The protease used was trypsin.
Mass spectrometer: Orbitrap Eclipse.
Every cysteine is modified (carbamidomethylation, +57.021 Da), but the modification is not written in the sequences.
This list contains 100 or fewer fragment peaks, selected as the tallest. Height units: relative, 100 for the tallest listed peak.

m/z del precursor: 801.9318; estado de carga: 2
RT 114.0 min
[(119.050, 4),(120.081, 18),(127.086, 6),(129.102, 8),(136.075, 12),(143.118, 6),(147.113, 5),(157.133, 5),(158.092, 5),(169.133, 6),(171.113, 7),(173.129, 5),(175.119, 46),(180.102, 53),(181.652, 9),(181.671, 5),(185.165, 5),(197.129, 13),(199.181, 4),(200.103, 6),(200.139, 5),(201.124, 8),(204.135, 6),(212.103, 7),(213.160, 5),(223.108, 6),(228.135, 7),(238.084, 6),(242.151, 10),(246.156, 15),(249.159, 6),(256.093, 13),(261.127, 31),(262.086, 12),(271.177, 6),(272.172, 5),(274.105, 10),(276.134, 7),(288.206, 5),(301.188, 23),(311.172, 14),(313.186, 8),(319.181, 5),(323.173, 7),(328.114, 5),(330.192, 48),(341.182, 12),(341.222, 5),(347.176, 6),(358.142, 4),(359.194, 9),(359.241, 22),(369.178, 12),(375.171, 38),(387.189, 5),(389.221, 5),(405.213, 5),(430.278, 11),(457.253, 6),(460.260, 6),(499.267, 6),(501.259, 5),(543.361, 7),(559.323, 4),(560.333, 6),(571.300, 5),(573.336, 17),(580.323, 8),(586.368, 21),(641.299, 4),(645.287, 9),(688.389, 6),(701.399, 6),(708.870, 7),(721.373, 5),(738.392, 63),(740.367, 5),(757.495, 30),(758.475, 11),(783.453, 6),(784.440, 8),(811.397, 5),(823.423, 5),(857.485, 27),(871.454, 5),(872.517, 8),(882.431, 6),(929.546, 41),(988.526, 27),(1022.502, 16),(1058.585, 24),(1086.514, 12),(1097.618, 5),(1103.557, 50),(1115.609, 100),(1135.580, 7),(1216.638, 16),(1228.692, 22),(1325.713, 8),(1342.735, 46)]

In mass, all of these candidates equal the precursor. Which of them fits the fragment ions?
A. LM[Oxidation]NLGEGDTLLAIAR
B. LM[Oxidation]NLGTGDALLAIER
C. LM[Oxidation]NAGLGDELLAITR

Answer: A, LM[Oxidation]NLGEGDTLLAIAR. Ion matches (b and y): 14 for A, 7 for B and 5 for C.

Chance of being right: 0.99
Labelled peaks: y1-NH3 = 158.092, y1 = 175.119, b2-CH4SO = 197.129, y2 = 246.156, b2 = 261.127, b3-CH4SO = 311.172, a3 = 347.176, b3-NH3 = 358.142, y3 = 359.241, b3 = 375.171, y4 = 430.278, y5 = 543.361, y7 = 757.495, y8 = 872.517, y9 = 929.546, y10 = 1058.585, y11 = 1115.609, y12 = 1228.692, y13-NH3 = 1325.713, y13 = 1342.735
Probable second peptide in the scan: EGSLIDMGVDQGLIR [z=2] - b3 = 274.105, y2 = 288.206, b4 = 387.189, y5 = 586.368, y6 = 701.399, y8 = 857.485, y9 = 988.526, y10 = 1103.557, y11 = 1216.638